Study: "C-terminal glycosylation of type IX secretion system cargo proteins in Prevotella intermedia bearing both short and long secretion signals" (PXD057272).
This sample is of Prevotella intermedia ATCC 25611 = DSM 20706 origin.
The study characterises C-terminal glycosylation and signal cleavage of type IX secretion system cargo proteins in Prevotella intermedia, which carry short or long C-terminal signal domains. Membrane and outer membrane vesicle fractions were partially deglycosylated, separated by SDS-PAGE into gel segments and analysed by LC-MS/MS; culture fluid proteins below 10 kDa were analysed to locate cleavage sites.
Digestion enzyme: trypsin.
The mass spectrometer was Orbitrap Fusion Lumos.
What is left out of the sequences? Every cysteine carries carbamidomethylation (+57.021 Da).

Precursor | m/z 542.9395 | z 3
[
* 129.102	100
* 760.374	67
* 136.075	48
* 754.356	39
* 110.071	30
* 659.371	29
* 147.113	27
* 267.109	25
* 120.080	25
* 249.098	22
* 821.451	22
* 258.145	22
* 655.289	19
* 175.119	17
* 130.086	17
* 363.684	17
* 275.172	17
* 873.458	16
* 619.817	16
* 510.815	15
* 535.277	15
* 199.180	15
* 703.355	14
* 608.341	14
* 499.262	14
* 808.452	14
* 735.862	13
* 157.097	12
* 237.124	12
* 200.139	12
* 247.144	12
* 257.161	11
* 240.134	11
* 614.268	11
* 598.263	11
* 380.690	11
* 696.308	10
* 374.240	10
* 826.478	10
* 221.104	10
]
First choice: GVTMHEVIGGFSHQK (confidence 99%)
Calculated monoisotopic mass: 1625.7984 Da; Mass error: -1.1 ppm; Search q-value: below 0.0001; Neutral mass: 1625.797 Da
Ions assigned: 110.071 H immonium, 120.080 F immonium, 129.102 a2, 130.086 y1-NH3, 147.113 y1, 157.097 b2, 240.134 b3-H2O, 249.098 int(HE-H2O), 257.161 y2-H2O, 258.145 b3, 267.109 int(HE), 275.172 y2, 380.690 y7^2, 499.262 y4, 619.817 y11^2, 655.289 b6, 703.355 y6, 735.862 y13^2, 754.356 b7, 760.374 y7, 873.458 y8